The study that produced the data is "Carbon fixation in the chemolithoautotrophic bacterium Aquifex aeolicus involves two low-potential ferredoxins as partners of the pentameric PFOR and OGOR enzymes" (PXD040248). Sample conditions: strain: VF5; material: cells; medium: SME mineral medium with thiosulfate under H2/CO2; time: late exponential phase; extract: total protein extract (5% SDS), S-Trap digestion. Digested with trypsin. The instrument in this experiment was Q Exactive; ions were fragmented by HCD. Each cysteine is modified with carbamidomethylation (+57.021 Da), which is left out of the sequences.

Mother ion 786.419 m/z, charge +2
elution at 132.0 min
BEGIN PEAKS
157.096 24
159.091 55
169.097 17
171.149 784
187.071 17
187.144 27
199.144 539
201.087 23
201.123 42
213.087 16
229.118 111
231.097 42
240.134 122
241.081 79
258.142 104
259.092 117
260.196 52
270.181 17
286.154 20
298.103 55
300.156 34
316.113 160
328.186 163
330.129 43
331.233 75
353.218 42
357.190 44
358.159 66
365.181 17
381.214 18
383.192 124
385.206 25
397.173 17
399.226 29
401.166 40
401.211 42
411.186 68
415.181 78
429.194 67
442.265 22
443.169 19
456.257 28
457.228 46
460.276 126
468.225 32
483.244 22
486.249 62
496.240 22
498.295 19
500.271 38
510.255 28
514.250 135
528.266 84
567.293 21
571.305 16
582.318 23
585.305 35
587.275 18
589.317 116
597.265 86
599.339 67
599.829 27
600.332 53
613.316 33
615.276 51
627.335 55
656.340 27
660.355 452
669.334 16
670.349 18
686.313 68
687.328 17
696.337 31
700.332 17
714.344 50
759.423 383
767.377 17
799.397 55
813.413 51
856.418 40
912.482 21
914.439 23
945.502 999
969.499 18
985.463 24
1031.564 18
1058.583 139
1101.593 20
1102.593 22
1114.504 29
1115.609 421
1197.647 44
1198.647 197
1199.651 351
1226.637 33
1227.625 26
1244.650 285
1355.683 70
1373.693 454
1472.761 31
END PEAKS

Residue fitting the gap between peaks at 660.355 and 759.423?
The gap equals 99.068 and corresponds to valine (V), which has a residue mass of 99.068.

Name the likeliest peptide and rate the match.
1. VVEEGIWVAEEALK, probability 99%

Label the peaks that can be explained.
260.196 y(2); 331.233 y(3); 460.276 y(4); 589.317 y(5); 660.355 y(6); 759.423 y(7); 945.502 y(8); 1058.583 y(9); 1115.609 y(10); 1244.650 y(11); 1373.693 y(12); 1472.761 y(13); 199.144 b(2); 328.186 b(3); 457.228 b(4); 514.250 b(5); 627.335 b(6); 813.413 b(7); 912.482 b(8); 442.265 y(4)-18; 571.305 y(5)-18; 1226.637 y(11)-18; 1227.625 y(11)-17; 1355.683 y(12)-18; 496.240 b(5)-18; 171.149 a(2); 599.339 a(6); 187.071 internal EG; 201.087 internal AE; 201.123 internal VE-28; 229.118 internal VE; 231.097 internal EE-28; 241.081 internal EE-18; 259.092 internal EE; 286.154 internal WV; 298.103 internal EEG-18; 300.156 internal EGI; 316.113 internal EEG; 330.129 internal AEE; 357.190 internal GIW; 358.159 internal VEE; 401.166 internal AEEA; 415.181 internal VEEG; 456.257 internal GIWV; 159.091 imm(W)